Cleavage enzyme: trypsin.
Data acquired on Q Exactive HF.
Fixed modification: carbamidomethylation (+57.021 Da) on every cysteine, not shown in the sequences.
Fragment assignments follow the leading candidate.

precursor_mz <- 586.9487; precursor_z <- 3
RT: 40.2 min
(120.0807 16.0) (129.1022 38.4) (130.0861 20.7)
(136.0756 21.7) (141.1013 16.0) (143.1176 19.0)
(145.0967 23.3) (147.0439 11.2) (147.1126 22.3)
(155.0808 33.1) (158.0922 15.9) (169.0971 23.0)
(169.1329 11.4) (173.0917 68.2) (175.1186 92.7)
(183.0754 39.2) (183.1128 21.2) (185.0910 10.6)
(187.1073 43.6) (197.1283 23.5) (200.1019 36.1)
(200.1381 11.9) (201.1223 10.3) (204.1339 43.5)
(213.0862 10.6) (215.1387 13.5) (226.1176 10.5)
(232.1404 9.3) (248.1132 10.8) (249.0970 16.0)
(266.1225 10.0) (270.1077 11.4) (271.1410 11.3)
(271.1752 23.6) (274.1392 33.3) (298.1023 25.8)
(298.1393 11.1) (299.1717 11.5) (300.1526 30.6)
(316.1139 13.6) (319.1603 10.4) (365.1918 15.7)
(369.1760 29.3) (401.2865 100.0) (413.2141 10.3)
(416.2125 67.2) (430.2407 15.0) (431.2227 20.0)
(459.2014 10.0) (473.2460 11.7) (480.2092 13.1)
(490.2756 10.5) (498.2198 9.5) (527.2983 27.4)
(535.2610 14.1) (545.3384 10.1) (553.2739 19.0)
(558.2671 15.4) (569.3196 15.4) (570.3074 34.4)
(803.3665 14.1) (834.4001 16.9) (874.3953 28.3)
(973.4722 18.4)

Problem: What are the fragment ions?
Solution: 147.1126 [y(1)], 204.1339 [y(2)], 319.1603 [y(3)], 416.2125 [y(4)], 553.2739 [y(5)], 803.3665 [y(7)], 874.3953 [y(8)], 973.4722 [y(9)], 316.1139 [b(3)], 129.1022 [y(1)-18], 130.0861 [y(1)-17], 187.1073 [y(2)-17], 535.2610 [y(5)-18], 183.0754 [b(2)-18], 298.1023 [b(3)-18], 498.2198 [b(5)-18], 173.0917 [a(2)], 270.1077 [PDG internal], 271.1410 [AAQ internal], 299.1717 [AQV internal], 459.2014 [ASYH internal], 136.0756 [immonium Y]

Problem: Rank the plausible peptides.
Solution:
- EADVTAAQVASYHPDGK	0.99